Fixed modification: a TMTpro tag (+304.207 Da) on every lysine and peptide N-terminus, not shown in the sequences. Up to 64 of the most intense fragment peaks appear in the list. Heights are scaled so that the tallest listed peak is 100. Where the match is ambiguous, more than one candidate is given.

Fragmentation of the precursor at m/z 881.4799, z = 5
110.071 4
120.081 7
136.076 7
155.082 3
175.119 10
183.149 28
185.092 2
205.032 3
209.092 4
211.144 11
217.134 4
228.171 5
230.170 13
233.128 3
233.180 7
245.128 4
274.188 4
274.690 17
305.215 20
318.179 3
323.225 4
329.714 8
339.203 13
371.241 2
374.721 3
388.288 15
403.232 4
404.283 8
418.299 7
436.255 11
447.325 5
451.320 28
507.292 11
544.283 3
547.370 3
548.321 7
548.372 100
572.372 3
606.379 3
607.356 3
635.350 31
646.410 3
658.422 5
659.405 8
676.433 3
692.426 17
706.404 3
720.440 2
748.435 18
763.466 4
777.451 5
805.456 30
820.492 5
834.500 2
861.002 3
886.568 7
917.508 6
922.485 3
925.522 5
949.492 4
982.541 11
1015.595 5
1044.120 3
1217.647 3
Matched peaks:
  120.08 imm F
  136.08 imm Y
  155.08 int(GP)
  183.15 int(PI-CO)
  185.09 int(SP)
  211.14 int(PI)
  217.13 int(PF-CO)
  245.13 int(PF)
  274.69 y2²⁺
  305.22 intact tag
  339.20 int(PLQ)
  436.26 b1
  451.32 y1
  507.29 b2
  548.37 y2
  607.36 a3
  635.35 b3
  658.42 y3-H2O
  659.41 y3-NH3
  676.43 y3
  706.40 int(SDAK)
  720.44 a4
  748.44 b4
  805.46 b5
  861.00 b11²⁺
  886.57 y5
  925.52 b12²⁺
  982.54 b13²⁺
  1015.60 b7
  1217.65 b9
Possible sequences:
1. MAQLGPISDAKENPYGEDDNKSPFPLQPK, firm
Intensity explained: 69%
Backbone bonds with an ion: 14 of 28
Measured neutral mass: 4402.363 Da

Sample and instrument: The biological material was derived from Homo sapiens. Conditions of this sample: strain: LNCaP; material: nuclear lysate. Enzymatic digestion was performed using trypsin. Setup: Orbitrap Exploris 480, HCD.